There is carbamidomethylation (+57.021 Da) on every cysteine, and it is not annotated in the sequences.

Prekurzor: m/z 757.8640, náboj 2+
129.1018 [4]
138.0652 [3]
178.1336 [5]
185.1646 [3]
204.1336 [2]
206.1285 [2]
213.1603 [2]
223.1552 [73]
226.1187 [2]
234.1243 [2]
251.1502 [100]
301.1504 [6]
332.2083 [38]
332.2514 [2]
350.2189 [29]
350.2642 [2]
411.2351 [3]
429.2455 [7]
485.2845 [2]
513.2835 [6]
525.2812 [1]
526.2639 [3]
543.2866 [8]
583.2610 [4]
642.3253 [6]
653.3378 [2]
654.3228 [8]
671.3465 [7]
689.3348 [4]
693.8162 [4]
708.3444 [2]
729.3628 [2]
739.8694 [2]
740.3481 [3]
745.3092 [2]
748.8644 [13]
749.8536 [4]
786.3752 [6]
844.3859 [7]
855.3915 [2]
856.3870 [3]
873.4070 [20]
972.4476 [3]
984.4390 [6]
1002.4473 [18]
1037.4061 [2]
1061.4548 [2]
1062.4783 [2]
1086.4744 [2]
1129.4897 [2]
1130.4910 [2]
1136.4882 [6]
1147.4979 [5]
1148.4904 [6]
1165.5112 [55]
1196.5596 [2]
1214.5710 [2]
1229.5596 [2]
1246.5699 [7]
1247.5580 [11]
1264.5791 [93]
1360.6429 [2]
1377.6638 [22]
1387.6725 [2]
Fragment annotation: 204.1336 y2 +GK; 301.1504 y3 +D[-18.0106]; 429.2455 y4 +K; 543.2866 y5 +N; 671.3465 y6 +Q; 786.3752 y7 +D; 873.4070 y8 +S; 1002.4473 y9 +E; 1165.5112 y10 +Y; 583.2610 y10(2+); 1264.5791 y11 +V; 1377.6638 y12 +L; 689.3348 y12(2+); 251.1502 b2 +HL; 350.2189 b3 +V; 513.2835 b4 +Y; 642.3253 b5 +E; 729.3628 b6 +S; 844.3859 b7 +D; 972.4476 b8 +Q; 1086.4744 b9 +N; 1214.5710 b10 +K; 129.1018 y1-H2O; 411.2351 y4-H2O; 525.2812 y5-H2O; 526.2639 y5-NH3; 653.3378 y6-H2O; 654.3228 y6-NH3; 855.3915 y8-H2O; 856.3870 y8-NH3; 984.4390 y9-H2O; 1147.4979 y10-H2O; 1148.4904 y10-NH3; 1246.5699 y11-H2O; 1247.5580 y11-NH3; 1360.6429 y12-NH3; 332.2083 b3-H2O; 1196.5596 b10-H2O; 223.1552 a2; 485.2845 a4; 748.8644 precursor-H2O(2+); 185.1646 int LV-CO; 213.1603 int LV; 226.1187 int KD[-18.0106]
Best hit: HLVYESDQNKD[-18.0106]GK
Match confidence: 0.90
Monoisotopic mass: 1513.7161 Da
Error: -1.8 ppm
Share of listed intensity explained: 92%
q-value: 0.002
From protein: Calumenin (CALU, O43852)
Protein's organism: Homo sapiens
Neutral mass: 1513.713 Da

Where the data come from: organism=Homo sapiens. Recorded for this sample: material: retinal pigment epithelium, organelle-enriched fraction; clinical group: no AMD (Minnesota Grading System stage 1). Peptides were generated by digestion with trypsin. Recorded on Orbitrap Fusion Lumos.